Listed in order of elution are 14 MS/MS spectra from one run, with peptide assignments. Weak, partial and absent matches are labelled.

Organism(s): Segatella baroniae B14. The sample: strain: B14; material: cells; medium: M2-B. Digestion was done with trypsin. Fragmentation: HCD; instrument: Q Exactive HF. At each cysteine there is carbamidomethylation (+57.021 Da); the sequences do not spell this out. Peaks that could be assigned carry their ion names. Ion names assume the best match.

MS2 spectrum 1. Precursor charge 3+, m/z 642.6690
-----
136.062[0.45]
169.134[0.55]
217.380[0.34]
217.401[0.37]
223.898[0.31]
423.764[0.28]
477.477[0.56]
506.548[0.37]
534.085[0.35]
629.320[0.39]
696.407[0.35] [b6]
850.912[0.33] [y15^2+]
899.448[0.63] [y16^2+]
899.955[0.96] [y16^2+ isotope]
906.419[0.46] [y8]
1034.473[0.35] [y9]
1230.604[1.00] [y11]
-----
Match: KPVENKPVQASNQTEEK [90%]
Molecular formula: C81H136N24O30
Precursor error: -0.1 ppm
Share of listed intensity explained: 51%
Measured neutral mass: 1924.985 Da

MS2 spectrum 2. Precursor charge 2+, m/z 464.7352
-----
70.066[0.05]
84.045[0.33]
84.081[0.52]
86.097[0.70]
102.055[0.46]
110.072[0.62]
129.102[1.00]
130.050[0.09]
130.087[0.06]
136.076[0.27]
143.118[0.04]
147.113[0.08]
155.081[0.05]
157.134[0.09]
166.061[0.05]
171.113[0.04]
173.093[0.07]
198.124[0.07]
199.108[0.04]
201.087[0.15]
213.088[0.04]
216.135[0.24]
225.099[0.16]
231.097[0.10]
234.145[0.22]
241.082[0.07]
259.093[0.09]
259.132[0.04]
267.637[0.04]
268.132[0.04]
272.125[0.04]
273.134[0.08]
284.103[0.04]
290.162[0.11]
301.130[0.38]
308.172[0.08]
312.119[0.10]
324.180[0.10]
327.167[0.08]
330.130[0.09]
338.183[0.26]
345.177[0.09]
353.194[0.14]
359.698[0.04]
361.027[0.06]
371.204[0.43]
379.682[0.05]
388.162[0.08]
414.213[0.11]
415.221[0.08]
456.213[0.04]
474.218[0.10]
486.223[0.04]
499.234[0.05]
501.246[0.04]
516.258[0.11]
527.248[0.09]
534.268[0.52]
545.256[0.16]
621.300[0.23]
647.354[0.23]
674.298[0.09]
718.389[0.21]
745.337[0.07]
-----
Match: unknown
Measured neutral mass: 927.456 Da

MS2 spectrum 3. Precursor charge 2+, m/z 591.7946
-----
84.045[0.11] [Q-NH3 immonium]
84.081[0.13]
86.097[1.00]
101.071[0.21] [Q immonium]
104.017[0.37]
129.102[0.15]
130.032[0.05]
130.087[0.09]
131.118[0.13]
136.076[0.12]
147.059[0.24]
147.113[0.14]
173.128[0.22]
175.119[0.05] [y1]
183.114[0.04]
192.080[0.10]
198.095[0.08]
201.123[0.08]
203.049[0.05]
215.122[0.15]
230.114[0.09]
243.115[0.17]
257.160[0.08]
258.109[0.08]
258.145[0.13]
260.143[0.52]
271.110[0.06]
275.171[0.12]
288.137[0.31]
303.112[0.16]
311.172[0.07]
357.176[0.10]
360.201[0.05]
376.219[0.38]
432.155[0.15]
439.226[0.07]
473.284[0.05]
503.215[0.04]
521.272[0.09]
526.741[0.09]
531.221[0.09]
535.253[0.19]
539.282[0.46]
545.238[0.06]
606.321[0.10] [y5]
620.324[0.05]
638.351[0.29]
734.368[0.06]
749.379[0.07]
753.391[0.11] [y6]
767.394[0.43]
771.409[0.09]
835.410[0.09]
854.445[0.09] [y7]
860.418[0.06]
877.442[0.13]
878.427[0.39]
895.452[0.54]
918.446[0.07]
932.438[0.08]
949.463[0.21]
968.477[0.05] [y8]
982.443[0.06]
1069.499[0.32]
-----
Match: VDNTFTQTTR [75%]; something else [25%]
Measured neutral mass: 1181.575 Da
Probable second peptide in the scan: SIM[Oxidation]TNM[Oxidation]LNAR (2+), giving 201.123 b2 | 360.201 y3 | 473.284 y4 | 734.368 y6 | 835.410 y7 | 982.443 y8

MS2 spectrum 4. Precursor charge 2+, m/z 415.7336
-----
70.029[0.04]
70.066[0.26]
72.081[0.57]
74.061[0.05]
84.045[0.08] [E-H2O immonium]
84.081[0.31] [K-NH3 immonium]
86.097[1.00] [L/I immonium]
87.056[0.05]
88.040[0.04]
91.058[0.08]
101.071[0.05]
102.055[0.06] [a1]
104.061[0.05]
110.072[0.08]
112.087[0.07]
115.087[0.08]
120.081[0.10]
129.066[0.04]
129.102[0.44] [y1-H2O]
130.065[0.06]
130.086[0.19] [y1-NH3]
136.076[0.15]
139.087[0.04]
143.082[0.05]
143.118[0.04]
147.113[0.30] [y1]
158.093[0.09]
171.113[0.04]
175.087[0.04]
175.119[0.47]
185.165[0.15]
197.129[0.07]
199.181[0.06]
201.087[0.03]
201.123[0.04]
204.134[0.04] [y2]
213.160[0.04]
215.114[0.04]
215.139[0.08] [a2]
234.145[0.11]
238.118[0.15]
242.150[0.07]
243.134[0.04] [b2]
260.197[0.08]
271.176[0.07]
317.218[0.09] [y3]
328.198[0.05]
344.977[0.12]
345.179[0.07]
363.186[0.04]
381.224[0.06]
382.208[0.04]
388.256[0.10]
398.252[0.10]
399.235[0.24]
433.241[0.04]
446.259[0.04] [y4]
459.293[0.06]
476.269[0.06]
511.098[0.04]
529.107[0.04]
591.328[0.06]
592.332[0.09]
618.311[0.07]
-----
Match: EIAAEIGK [70%]; something else [30%]
Measured neutral mass: 829.453 Da

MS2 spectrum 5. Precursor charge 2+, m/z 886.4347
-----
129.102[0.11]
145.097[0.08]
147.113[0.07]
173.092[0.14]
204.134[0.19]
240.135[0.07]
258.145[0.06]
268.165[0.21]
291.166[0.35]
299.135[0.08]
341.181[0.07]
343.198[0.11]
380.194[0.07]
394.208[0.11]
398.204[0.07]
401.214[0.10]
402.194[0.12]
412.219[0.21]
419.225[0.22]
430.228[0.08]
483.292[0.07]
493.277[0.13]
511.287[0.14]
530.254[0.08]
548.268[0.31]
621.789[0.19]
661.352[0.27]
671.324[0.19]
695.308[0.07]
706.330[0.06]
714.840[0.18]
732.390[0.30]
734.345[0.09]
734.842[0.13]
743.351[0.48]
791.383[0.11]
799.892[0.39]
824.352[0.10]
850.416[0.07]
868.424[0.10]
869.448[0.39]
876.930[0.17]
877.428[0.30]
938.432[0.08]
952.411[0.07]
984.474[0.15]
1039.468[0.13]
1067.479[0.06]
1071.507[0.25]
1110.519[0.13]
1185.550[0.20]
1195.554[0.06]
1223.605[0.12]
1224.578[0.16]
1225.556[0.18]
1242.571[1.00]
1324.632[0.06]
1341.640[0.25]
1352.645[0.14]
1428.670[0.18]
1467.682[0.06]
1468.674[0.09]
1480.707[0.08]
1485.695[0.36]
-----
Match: unknown
Measured neutral mass: 1770.855 Da

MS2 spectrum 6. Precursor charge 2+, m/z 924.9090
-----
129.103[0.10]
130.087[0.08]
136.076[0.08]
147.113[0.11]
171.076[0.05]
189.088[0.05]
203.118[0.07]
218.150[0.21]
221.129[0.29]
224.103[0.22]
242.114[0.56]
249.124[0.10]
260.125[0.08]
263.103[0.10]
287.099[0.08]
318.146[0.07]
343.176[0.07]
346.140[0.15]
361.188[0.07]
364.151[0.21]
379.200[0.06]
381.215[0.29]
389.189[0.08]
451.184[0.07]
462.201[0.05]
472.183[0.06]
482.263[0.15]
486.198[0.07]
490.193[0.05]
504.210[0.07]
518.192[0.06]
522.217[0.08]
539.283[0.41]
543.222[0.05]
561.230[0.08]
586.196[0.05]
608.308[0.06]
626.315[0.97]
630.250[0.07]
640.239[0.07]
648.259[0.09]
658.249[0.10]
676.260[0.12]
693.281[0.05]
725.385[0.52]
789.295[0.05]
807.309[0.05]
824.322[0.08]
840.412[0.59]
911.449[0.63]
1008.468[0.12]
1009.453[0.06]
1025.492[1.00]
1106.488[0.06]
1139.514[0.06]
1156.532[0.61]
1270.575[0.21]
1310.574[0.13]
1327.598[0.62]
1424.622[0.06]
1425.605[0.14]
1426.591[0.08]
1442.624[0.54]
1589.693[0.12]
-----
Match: none found
Measured neutral mass: 1847.803 Da

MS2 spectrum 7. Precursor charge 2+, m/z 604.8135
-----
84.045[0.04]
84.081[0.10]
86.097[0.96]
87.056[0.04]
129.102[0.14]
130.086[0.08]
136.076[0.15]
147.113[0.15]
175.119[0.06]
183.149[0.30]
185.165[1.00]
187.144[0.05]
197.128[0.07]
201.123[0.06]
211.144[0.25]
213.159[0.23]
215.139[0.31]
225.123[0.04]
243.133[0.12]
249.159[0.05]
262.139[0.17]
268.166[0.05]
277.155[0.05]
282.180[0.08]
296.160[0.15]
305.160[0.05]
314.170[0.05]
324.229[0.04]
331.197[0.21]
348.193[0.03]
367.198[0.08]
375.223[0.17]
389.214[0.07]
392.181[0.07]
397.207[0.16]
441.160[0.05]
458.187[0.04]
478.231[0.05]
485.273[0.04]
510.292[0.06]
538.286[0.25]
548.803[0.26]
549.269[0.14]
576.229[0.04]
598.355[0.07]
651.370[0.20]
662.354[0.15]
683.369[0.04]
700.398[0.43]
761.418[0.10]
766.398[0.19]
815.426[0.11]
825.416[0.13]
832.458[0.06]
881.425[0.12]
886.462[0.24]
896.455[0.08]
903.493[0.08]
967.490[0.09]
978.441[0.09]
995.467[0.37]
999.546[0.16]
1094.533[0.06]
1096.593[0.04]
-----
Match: unknown
Measured neutral mass: 1207.612 Da
A peptide near this m/z would explain some peaks: LPLADPTLNQK (2+), giving 147.113 y1 | 211.144 b2 | 324.229 b3 | 389.214 y3 | 510.292 b5 | 700.398 y6 | 815.426 y7 | 886.462 y8 | 999.546 y9 | 1096.593 y10

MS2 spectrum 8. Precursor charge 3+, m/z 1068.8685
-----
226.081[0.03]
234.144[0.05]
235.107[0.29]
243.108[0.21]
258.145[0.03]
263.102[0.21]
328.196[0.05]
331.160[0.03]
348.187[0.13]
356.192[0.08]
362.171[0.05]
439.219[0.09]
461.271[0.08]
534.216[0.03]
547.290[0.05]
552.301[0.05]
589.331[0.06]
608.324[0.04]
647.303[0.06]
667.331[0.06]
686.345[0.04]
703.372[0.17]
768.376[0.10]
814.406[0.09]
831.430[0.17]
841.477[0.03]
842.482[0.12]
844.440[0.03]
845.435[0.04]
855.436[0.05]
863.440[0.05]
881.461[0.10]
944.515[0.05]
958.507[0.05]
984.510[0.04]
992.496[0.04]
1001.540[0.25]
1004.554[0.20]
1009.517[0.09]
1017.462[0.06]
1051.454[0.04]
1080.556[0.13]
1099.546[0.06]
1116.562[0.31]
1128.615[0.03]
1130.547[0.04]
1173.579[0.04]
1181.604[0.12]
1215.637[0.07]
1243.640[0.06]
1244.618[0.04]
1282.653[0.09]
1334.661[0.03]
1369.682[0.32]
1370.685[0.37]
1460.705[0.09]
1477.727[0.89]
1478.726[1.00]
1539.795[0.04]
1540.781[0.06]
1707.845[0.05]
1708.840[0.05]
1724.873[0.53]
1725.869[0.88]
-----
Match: not identified
Measured neutral mass: 3203.584 Da

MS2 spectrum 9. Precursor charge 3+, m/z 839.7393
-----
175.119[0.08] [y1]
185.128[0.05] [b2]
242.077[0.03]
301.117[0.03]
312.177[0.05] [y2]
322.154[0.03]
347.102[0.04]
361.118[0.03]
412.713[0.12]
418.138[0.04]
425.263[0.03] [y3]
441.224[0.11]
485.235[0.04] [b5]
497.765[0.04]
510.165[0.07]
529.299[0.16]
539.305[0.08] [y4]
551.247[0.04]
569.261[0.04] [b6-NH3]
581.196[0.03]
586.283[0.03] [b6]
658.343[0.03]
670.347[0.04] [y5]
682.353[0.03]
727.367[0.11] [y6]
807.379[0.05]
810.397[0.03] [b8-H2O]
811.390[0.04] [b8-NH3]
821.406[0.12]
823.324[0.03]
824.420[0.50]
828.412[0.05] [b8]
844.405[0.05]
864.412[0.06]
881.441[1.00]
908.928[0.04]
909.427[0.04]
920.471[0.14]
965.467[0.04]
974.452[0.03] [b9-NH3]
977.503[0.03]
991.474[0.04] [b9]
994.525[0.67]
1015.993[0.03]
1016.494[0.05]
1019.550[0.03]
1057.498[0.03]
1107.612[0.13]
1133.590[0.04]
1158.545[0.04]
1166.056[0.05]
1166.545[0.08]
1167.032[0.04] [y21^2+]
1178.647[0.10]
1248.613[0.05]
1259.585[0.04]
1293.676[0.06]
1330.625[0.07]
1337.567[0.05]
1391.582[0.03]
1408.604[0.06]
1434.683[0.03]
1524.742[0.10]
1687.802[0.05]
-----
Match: AIGNETLEYGCDAILGP[Oxidation]GMNLHR [70%]; AIGNETLEYGCDAILGPGM[Oxidation]NLHR [20%]
Measured neutral mass: 2516.196 Da
Probable second peptide in the scan: LMWDNVVYEPGEVK (2+), giving 529.299 y5 | 658.343 y6 | 821.406 y7 | 920.471 y8 | 1133.590 y10 | 1248.613 y11 | 1434.683 y12

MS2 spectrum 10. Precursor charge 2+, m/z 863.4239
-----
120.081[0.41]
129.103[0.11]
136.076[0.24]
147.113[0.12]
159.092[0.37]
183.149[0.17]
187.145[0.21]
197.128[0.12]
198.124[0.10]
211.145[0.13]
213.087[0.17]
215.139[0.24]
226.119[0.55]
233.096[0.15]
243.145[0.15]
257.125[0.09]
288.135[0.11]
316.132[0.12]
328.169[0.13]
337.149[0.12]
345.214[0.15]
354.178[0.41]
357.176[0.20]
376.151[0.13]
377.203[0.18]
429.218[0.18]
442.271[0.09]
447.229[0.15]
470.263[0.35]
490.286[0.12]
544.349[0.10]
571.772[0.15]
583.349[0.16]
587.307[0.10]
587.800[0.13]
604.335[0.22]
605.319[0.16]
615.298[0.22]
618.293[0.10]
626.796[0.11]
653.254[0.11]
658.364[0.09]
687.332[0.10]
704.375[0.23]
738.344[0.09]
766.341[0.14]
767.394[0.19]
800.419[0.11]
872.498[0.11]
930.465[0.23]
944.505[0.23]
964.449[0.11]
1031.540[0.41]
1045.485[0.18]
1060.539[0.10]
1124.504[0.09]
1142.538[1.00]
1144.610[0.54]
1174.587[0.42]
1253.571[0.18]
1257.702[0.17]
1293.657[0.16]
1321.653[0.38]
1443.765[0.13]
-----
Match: not identified
Measured neutral mass: 1724.833 Da
A peptide near this m/z would explain some peaks: GIIDAILSGDIDKAPTK (2+), giving 147.113 y1 | 345.214 y3 | 470.263 b5 | 544.349 y5 | 583.349 b6 | 944.505 y9 | 1031.540 y10 | 1257.702 y12 | 1443.765 y14

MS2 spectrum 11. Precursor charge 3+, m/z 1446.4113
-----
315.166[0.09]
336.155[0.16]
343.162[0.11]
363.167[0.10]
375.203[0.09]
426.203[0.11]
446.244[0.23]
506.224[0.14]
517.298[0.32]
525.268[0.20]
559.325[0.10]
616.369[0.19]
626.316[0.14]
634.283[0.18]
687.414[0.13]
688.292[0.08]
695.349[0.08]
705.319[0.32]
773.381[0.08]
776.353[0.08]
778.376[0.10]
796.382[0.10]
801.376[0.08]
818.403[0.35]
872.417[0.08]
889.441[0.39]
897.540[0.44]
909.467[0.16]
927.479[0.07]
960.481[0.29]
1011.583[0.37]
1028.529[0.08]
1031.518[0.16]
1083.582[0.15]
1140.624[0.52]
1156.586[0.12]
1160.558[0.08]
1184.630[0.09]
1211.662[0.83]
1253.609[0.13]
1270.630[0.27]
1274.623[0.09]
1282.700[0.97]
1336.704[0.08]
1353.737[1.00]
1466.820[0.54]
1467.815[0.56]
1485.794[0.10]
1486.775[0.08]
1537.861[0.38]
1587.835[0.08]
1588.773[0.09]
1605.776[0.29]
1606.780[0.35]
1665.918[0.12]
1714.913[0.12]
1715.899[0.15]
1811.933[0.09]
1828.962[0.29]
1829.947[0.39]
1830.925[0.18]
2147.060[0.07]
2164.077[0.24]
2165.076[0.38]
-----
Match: not identified
Measured neutral mass: 4336.212 Da

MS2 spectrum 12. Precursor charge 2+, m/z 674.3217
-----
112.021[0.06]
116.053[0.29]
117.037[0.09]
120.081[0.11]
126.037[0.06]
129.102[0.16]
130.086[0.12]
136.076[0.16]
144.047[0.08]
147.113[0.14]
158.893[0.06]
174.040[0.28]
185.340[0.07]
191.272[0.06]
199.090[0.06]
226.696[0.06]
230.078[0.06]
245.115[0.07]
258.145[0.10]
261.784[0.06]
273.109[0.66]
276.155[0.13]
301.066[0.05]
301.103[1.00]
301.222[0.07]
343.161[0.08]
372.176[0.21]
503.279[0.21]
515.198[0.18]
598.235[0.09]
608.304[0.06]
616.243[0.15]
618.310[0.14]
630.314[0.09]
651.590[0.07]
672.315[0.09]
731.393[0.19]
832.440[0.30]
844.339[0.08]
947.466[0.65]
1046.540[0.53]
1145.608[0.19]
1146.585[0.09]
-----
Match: not identified
Measured neutral mass: 1346.629 Da

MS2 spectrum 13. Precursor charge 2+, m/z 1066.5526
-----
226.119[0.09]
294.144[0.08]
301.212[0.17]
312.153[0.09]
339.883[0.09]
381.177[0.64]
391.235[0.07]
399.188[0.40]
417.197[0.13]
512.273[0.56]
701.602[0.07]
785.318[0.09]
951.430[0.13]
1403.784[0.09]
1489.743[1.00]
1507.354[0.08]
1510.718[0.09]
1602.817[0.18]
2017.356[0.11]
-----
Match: unknown
Measured neutral mass: 2131.091 Da

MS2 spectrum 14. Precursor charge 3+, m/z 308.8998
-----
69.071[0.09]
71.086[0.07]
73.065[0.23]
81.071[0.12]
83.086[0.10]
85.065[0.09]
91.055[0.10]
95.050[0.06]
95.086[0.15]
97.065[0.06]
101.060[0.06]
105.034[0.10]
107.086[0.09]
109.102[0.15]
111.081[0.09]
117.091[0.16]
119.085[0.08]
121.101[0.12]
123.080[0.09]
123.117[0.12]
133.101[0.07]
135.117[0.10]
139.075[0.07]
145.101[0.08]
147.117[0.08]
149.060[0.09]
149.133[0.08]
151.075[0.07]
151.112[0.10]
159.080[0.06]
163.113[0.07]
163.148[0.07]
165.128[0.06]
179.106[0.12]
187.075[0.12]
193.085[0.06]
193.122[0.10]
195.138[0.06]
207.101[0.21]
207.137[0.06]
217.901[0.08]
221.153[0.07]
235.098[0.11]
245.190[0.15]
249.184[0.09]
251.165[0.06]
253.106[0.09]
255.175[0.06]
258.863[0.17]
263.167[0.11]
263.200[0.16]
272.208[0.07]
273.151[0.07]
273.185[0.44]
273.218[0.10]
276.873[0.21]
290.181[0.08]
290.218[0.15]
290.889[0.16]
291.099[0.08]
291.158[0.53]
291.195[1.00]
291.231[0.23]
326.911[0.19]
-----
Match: none found
Measured neutral mass: 923.678 Da